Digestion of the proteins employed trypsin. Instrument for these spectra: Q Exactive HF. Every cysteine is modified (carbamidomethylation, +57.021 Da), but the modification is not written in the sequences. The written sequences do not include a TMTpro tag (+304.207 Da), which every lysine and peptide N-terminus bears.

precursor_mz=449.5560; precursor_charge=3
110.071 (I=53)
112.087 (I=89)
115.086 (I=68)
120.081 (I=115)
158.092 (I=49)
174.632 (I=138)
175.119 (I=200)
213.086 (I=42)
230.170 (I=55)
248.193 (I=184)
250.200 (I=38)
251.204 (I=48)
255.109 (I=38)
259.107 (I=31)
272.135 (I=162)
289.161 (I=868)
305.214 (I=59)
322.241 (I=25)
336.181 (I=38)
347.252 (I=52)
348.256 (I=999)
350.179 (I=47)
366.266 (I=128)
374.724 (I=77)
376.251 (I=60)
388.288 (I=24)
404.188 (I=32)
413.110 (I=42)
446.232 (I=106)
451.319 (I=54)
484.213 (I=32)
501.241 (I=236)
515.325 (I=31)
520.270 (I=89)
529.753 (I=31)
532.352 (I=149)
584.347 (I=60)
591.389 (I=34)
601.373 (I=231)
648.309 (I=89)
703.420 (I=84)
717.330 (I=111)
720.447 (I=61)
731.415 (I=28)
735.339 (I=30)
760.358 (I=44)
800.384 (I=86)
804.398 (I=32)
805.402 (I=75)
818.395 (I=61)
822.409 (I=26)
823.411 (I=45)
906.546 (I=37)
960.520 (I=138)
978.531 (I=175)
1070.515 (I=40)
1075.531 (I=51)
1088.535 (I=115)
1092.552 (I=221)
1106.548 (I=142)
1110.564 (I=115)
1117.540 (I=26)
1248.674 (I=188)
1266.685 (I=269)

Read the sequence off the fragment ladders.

Precursor m/z 449.5560, charge 3+, neutral mass 1345.646 Da.

y series (read from the C-terminus; start 19.018, water plus a proton):
y1 175.119: +156.101 = R
y2 289.161: +114.042 = N
y3 404.188: +115.027 = D
y4 501.241: +97.053 = P
y5 648.309: +147.068 = F
Gap between the last y ion and the whole peptide (MH+): 698.34 = an unassigned stretch

We read the b series from the N-terminus, starting from a proton (1.007):
b1 376.251: +375.244 = A with the terminal +304.21
b2 532.352: +156.101 = R

The complement of y 648.309 lies 167.00 from b 532.352: S(+79.97)

The spectrum matches ARS(ph)FPDNR, whose calculated mass is 1345.646 Da.

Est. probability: 99%
Peaks accounted for: imm R-NH3 at 112.087, imm F at 120.081, y1-NH3 at 158.092, y1 at 175.119, int PD at 213.086, y2-NH3 at 272.135, y2 at 289.161, whole tag at 305.214, a1 at 348.256, b3^2 at 350.179, b4-H3PO4^2 at 374.724, b1 at 376.251, y3 at 404.188, y4-NH3 at 484.213, y4 at 501.241, b2-NH3 at 515.325, b6^2 at 529.753, b2 at 532.352, b3-H3PO4 at 601.373, y5 at 648.309, y6-H3PO4 at 717.330, b6-H3PO4 at 960.520